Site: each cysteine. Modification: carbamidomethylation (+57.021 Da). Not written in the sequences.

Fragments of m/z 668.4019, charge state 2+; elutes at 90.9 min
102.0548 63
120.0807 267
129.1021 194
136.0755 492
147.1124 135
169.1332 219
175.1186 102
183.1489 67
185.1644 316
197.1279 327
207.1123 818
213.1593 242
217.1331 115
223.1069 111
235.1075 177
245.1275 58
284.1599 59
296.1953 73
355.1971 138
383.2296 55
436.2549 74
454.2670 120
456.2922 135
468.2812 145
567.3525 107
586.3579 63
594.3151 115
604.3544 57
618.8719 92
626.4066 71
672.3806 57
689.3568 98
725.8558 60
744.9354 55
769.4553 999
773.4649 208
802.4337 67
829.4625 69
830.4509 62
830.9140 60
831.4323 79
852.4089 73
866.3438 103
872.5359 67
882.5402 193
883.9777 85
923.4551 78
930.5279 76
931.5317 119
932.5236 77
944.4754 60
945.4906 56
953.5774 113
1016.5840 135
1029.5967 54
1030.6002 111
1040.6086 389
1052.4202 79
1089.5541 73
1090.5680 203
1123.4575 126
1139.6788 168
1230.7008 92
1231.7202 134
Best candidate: VPVSAIPEAVVVR
Estimated probability: 0.99
PTMs: none
Chemical formula: C61H106N16O17
Error: -2.2 ppm
Share of listed intensity explained: 36%
Bond coverage: 7 of 12
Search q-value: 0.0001
Neutral mass: 1334.789 Da
Fragment ions: [(102.0548, "imm E"), (169.1332, "a2"), (175.1186, "y1"), (197.1279, "b2"), (284.1599, "internal-PVS"), (296.1953, "b3"), (355.1971, "internal-PVSA"), (383.2296, "b4"), (436.2549, "b5-H2O"), (454.2670, "b5"), (468.2812, "y9-H2O++"), (567.3525, "b6"), (618.8719, "y12++"), (769.4553, "y7"), (882.5402, "y8"), (953.5774, "y9"), (1040.6086, "y10"), (1139.6788, "y11")]

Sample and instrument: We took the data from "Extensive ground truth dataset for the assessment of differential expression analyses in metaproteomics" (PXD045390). Proteolytic enzyme: trypsin. The instrument in this experiment was Orbitrap Exploris 480; ions were fragmented by HCD.